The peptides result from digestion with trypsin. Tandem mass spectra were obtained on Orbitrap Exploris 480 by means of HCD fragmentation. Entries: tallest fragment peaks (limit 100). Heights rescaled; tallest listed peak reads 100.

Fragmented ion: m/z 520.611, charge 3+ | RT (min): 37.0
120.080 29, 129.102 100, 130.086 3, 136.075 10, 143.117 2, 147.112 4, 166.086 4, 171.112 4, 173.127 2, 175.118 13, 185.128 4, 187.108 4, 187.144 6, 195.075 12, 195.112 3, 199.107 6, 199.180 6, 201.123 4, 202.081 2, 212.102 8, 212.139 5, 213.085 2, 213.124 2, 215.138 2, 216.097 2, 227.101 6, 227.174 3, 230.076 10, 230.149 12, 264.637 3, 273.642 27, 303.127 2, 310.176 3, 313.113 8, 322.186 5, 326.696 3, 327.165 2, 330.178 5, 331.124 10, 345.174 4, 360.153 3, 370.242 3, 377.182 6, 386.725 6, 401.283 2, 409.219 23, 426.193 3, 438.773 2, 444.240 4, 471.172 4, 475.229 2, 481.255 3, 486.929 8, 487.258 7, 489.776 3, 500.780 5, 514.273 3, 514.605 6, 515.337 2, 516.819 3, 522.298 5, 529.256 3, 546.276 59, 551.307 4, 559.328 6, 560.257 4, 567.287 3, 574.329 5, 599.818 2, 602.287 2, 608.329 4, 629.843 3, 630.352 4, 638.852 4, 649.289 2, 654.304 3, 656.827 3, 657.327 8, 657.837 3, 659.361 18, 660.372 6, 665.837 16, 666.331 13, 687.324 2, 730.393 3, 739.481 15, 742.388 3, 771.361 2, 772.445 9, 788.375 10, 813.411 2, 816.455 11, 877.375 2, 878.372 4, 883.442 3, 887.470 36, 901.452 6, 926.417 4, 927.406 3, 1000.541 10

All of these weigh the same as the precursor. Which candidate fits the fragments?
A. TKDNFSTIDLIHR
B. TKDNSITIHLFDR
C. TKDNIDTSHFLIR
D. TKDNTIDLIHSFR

(D)

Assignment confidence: 99%
Peaks accounted for: 120.080 [imm F] | 175.118 [y1] | 187.144 [int. TI-CO] | 199.180 [int. LI-CO] | 202.081 [int. DN-CO] | 212.139 [b2-H2O] | 213.124 [b2-NH3] | 215.138 [int. TI] | 216.097 [int. NT] | 227.174 [int. LI] | 230.076 [int. DN] | 230.149 [b2] | 264.637 [y4-H2O++] | 273.642 [y4++] | 313.113 [int. DNT-H2O] | 322.186 [y2] | 327.165 [b3-H2O] | 331.124 [int. DNT] | 345.174 [b3] | 386.725 [y6++] | 409.219 [y3] | 444.240 [y7++] | 486.929 [y12+++] | 500.780 [y8++] | 514.605 [parent-H2O+++] | 529.256 [y4-NH3] | 546.276 [y4] | 551.307 [y9++] | 599.818 [y10-NH3++] | 608.329 [y10++] | 656.827 [y11-H2O++] | 657.327 [y11-NH3++] | 659.361 [y5] | 665.837 [y11++] | 772.445 [y6] | 788.375 [b7] | 883.442 [b8-H2O] | 887.470 [y7] | 901.452 [b8]